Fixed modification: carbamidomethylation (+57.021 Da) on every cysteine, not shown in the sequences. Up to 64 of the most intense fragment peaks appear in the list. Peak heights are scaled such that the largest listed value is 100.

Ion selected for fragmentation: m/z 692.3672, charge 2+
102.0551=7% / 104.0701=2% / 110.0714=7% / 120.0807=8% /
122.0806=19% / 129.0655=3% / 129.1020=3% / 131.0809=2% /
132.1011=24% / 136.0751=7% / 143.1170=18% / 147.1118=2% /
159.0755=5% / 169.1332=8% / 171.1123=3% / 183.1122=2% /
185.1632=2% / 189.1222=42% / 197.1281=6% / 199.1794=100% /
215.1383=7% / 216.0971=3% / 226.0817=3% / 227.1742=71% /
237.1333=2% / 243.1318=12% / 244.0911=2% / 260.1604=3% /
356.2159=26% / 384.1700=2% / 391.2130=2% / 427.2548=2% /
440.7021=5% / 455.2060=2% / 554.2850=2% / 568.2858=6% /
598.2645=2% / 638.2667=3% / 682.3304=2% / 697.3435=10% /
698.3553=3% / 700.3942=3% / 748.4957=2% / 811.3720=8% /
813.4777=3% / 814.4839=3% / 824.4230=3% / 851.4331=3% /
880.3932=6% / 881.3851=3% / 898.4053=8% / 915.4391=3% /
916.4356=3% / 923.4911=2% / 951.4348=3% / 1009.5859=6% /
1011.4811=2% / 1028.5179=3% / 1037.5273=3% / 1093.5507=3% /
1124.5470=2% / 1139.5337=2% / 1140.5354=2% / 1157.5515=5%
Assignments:
| m/z | ion |
|---|---|
| 199.18 | a2 |
| 227.17 | b2 |
| 189.12 | y2 |
| 356.22 | b3 |
| 132.10 | y1 |
| 243.13 | int LE |
| 898.41 | y9-NH3 |
| 215.14 | int LE-CO |
| 110.07 | imm(H) |
| 102.06 | imm(E) |
| 1157.55 | y11 |
| 159.08 | int SA |
| 824.42 | b7 |
| 916.44 | y9 isotope |
| 1093.55 | y11-CH4SO |
| 260.16 | y3 |
| 216.10 | int SAG |
| 129.07 | int AG |
| 171.11 | y2-H2O |
| 915.44 | y9 |
| 1037.53 | b9 |
| 1028.52 | y10 |
| 851.43 | y9-CH4SO |
| 237.13 | int HV |
| 923.49 | b8 |
| 131.08 | int SA-CO |
| 1140.54 | y11-NH3 |
| 1139.53 | y11-H2O |
| 554.29 | b10-NH3++ |
| 1011.48 | y10-NH3 |
| 384.17 | int M[Oxidation]HV |
| 455.21 | int AM[Oxidation]HV |
| 427.25 | int LELA |
Candidate: LLELAM[Oxidation]HVNSAGL (prob. 99%)
Mods: oxidation on M6
Calculated mass: 1382.7228 Da
Error: -2.1 ppm
Bond coverage: 9 of 12
Measured neutral mass: 1382.720 Da
Residues the ladder does not order: A5-H7

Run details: Shipboard incubation experiments with natural coastal Antarctic phytoplankton communities tested whether zinc, iron and vitamin B12 limit growth. Seawater was amended with iron, zinc, B12, combinations, or the iron chelator desferrioxamine B, and the biomass was analysed by metaproteomics to detect zinc and iron stress proteins. The sample: organism: marine phytoplankton community (marine metagenome); material: seawater particulate biomass on GFF filter; setting: coastal Antarctic surface ocean, shipboard incubation. Proteolysis was carried out with trypsin. Instrument used: Orbitrap Fusion.